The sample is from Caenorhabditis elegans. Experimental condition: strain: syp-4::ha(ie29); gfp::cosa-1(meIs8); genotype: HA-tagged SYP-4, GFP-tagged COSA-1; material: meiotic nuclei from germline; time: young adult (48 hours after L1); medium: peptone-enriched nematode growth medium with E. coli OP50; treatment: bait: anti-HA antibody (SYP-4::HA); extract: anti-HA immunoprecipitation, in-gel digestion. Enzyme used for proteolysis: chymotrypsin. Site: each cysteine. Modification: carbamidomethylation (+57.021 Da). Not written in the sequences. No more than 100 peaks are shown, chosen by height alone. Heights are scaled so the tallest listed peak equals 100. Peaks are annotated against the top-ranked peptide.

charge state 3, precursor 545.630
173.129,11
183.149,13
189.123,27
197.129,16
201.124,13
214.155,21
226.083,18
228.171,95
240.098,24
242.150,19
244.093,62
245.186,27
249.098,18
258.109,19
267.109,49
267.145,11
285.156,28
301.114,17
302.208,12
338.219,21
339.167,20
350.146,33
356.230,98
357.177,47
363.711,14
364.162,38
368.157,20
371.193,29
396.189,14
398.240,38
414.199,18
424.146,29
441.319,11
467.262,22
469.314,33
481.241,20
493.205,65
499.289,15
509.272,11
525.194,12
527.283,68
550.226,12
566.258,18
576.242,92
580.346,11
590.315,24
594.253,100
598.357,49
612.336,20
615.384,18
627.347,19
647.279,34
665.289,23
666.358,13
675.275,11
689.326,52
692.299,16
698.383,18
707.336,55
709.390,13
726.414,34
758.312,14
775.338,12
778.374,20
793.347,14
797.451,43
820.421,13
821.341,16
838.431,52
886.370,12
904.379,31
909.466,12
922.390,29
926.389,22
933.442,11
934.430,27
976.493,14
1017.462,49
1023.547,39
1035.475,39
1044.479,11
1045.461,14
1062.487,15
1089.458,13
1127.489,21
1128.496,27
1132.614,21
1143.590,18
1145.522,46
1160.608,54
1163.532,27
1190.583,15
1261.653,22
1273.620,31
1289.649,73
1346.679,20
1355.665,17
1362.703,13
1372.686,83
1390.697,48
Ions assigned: y2 +LL 245.186 | y5 +HET 612.336 | y6++ +E 371.193 | y7 +P 838.431 | y8 +A 909.466 | b2 +VK 228.171 | b3 +Q 356.230 | b4 +I 469.314 | b5 +E 598.357 | b6 +Q 726.414 | b6++ 363.711 | b7 +A 797.451 | b9 +PE 1023.547 | b10 +H 1160.608 | b11 +E 1289.649 | b12 +T 1390.697 | y7-H2O 820.421 | y11-H2O 1261.653 | b3-H2O 338.219 | b5-H2O 580.346 | b6-NH3 709.390 | b10-NH3 1143.590 | b12-H2O 1372.686 | a4 441.319 | a10 1132.614 | a12 1362.703 | int HET-H2O 350.146 | int PEH 364.162 | int HET 368.157 | int HETL 481.241 | int PEHE 493.205 | int KQIE 499.289 | int PEHET 594.253 | int PEHETL 707.336
Peptide candidates:
- VKQIEQAPEHETLL (very high)
Theoretical neutral mass: 1633.8675 Da
Explained intensity: 45%
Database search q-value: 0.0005
Protein: Vitellogenin-6 (vit-6, P18948)
Position in protein: 1203-1216
Protein's organism: Caenorhabditis elegans
Neutral mass: 1633.868 Da